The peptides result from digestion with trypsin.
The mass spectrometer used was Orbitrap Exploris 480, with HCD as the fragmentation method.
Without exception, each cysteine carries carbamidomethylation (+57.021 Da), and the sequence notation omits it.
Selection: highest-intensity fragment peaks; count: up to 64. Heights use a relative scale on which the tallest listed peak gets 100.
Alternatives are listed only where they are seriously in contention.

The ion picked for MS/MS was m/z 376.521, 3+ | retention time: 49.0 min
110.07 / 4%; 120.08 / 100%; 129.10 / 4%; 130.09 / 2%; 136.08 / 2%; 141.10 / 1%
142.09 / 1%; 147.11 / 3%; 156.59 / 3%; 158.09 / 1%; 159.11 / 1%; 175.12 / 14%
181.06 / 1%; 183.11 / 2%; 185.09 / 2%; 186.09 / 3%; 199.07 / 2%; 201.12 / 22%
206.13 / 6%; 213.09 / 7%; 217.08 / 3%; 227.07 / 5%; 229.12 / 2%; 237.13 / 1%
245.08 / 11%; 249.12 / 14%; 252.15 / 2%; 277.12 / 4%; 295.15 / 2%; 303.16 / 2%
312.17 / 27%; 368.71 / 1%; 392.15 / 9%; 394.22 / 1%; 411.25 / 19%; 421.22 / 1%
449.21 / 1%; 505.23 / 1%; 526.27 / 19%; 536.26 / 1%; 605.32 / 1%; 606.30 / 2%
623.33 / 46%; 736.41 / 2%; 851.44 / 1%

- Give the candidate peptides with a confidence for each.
  FEDLPDVHR (99%)

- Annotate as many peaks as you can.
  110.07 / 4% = immonium H; 120.08 / 100% = immonium F; 129.10 / 4% = ?; 130.09 / 2% = ?; 136.08 / 2% = ?; 141.10 / 1% = ?
142.09 / 1% = ?; 147.11 / 3% = ?; 156.59 / 3% = y(2)++; 158.09 / 1% = y(1)-NH3+; 159.11 / 1% = ?; 175.12 / 14% = y(1)+
181.06 / 1% = ?; 183.11 / 2% = ?; 185.09 / 2% = int(PD-CO); 186.09 / 3% = ?; 199.07 / 2% = ?; 201.12 / 22% = int(DL-CO)
206.13 / 6% = y(3)++; 213.09 / 7% = int(PD); 217.08 / 3% = int(ED-CO); 227.07 / 5% = int(ED-H2O); 229.12 / 2% = int(DL); 237.13 / 1% = int(VH)
245.08 / 11% = int(ED); 249.12 / 14% = a(2)+; 252.15 / 2% = ?; 277.12 / 4% = b(2)+; 295.15 / 2% = y(2)-NH3+; 303.16 / 2% = y(5)-H2O++
312.17 / 27% = y(5)++; 368.71 / 1% = y(6)++; 392.15 / 9% = b(3)+; 394.22 / 1% = y(3)-NH3+; 411.25 / 19% = y(3)+; 421.22 / 1% = ?
449.21 / 1% = int(PDVH); 505.23 / 1% = b(4)+; 526.27 / 19% = y(4)+; 536.26 / 1% = ?; 605.32 / 1% = y(5)-H2O+; 606.30 / 2% = y(5)-NH3+
623.33 / 46% = y(5)+; 736.41 / 2% = y(6)+; 851.44 / 1% = y(7)+